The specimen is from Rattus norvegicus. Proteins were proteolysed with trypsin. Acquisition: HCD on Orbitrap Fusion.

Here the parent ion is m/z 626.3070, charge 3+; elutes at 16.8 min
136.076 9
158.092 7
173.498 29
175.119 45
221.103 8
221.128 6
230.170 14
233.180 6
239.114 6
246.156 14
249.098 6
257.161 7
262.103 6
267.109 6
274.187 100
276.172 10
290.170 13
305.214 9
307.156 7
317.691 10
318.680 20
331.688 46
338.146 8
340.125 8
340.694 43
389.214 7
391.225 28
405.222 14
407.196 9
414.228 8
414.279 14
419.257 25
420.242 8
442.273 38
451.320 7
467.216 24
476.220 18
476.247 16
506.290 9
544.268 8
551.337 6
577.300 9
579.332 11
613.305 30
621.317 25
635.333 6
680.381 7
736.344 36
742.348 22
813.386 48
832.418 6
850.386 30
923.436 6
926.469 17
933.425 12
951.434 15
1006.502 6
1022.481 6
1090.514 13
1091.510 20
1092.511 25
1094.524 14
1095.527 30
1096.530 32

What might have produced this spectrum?
(+304.21)-NSDDNTLAEHSDVR
Match confidence: highly likely, 90%
Other contenders: none

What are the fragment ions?
158.092 y1-NH3, 175.119 y1, 239.114 EH-CO internal, 249.098 EH-H2O internal, 257.161 y2-NH3, 267.109 EH internal, 274.187 y2, 305.214 intact tag, 307.156 y5²⁺, 338.146 AEH internal, 340.125 HSD internal, 389.214 y3, 407.196 y7²⁺, 419.257 b1, 476.247 y4, 506.290 b2, 613.305 y5, 621.317 b3, 736.344 b4, 742.348 y6, 813.386 y7, 850.386 b5, 923.436 a6, 926.469 y8, 933.425 b6-H2O, 951.434 b6